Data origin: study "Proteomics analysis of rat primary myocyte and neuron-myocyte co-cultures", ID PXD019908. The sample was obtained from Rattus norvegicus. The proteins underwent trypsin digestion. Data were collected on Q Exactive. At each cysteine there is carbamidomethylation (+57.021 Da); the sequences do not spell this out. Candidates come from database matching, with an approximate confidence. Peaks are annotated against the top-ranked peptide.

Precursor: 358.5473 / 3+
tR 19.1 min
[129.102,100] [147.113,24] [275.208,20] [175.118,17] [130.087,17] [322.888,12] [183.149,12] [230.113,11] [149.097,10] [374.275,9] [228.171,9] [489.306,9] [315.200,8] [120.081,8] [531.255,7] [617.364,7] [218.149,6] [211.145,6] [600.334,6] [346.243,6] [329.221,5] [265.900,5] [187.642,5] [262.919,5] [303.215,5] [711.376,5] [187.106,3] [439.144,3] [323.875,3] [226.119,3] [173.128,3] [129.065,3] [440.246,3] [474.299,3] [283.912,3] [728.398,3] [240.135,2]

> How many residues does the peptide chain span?
Residues: 9.

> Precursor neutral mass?
Neutral mass = 3 × (m/z − 1.00728) = 1072.620 Da.

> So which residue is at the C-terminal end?
The residue is lysine (K).

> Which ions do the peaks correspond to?
129.102 -> y1-H2O | 130.087 -> y1-NH3 | 147.113 -> y1 | 187.642 -> y3++ | 211.145 -> b2-NH3 | 228.171 -> b2 | 275.208 -> y2 | 329.221 -> b3 | 374.275 -> y3 | 440.246 -> b4-NH3 | 489.306 -> y4 | 600.334 -> y5-NH3 | 617.364 -> y5 | 728.398 -> y6-NH3

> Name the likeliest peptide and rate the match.
KVTQQDVKK, 0.99

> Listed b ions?
b2 and b3.